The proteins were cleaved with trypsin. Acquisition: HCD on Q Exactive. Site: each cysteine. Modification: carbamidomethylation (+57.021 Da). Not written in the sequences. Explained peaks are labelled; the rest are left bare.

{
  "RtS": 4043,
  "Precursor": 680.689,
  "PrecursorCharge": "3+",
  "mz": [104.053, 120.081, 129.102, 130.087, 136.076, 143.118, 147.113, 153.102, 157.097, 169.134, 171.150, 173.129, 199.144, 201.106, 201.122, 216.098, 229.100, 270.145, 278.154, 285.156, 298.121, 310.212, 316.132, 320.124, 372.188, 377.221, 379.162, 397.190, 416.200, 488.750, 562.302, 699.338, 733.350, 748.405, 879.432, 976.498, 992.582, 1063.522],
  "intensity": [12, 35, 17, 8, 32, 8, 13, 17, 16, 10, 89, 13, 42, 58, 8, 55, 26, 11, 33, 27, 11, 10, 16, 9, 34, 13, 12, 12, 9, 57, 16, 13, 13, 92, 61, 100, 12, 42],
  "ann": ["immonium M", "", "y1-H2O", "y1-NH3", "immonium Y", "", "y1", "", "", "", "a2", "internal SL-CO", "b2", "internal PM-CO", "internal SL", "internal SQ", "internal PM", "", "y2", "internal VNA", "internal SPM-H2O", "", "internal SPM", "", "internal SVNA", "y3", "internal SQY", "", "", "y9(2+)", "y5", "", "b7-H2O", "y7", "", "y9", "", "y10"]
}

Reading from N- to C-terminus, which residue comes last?
Lysine (K).

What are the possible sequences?
VVSQYSSLLSPMSVNAVMK
Confidence: 0.99

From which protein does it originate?
T-complex protein 1 subunit delta (CCT4, P50991), residues 175 to 193.